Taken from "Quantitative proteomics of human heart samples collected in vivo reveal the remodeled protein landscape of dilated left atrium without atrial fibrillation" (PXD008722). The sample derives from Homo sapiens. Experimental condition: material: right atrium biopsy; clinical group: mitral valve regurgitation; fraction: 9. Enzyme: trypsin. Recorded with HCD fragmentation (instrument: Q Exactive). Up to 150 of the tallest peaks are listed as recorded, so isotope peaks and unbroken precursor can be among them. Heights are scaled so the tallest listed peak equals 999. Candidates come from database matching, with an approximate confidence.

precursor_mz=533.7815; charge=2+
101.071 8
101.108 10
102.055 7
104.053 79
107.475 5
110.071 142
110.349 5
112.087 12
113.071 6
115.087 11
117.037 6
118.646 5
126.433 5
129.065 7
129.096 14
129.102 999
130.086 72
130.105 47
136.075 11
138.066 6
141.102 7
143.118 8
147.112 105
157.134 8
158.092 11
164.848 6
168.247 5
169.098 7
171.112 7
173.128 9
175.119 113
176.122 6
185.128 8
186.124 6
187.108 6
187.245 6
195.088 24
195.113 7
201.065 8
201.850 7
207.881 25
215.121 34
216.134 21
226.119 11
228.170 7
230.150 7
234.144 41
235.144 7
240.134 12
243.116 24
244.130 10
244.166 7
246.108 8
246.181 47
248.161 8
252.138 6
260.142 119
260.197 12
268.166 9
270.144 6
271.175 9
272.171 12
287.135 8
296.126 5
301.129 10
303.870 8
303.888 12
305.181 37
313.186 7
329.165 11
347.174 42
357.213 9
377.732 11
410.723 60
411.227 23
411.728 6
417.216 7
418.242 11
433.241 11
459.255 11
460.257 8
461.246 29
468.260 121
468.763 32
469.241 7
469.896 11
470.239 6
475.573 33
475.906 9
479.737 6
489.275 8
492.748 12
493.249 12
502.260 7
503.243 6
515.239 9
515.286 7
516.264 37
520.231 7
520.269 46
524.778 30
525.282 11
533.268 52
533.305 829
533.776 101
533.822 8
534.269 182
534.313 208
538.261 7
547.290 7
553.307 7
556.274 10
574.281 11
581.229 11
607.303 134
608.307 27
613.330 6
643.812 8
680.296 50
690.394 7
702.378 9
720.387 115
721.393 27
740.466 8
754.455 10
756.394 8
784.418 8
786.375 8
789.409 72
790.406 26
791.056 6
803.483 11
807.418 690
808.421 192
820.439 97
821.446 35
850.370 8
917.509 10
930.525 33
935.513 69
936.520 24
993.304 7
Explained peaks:
* 101.071 = immonium Q
* 101.108 = immonium K
* 104.053 = immonium M
* 129.102 = y1-18
* 130.086 = y1-17
* 130.105 = y1-18 isotope
* 147.112 = y1
* 216.134 = y2-18
* 234.144 = y2
* 243.116 = b2-17
* 260.142 = b2
* 287.135 = int SQA
* 305.181 = y3
* 329.165 = b3-18
* 347.174 = b3
* 417.216 = b8^2+
* 433.241 = y4
* 459.255 = y9-18^2+
* 468.260 = y9^2+
* 468.763 = y9^2+ isotope
* 502.260 = y5-18
* 503.243 = y5-17
* 520.269 = y5
* 524.778 = parent-18^2+
* 525.282 = parent-18^2+ isotope
* 547.290 = b5
* 607.303 = y6
* 608.307 = y6 isotope
* 702.378 = y7-18
* 720.387 = y7
* 721.393 = y7 isotope
* 789.409 = y8-18
* 790.406 = y8-18 isotope
* 807.418 = y8
* 808.421 = y8 isotope
* 917.509 = y9-18
* 935.513 = y9
* 936.520 = y9 isotope
ID: MKSLSSQASK (prob. 0.99)
Modified residues: none | Monoisotopic mass: 1065.5488 Da | Precursor error: -0.4 ppm | Intensity explained: 54% | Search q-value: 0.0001 | Protein: Fructosamine-3-kinase (FN3K, Q9H479) | Precursor neutral mass: 1065.548 Da | Residues the ladder does not order: none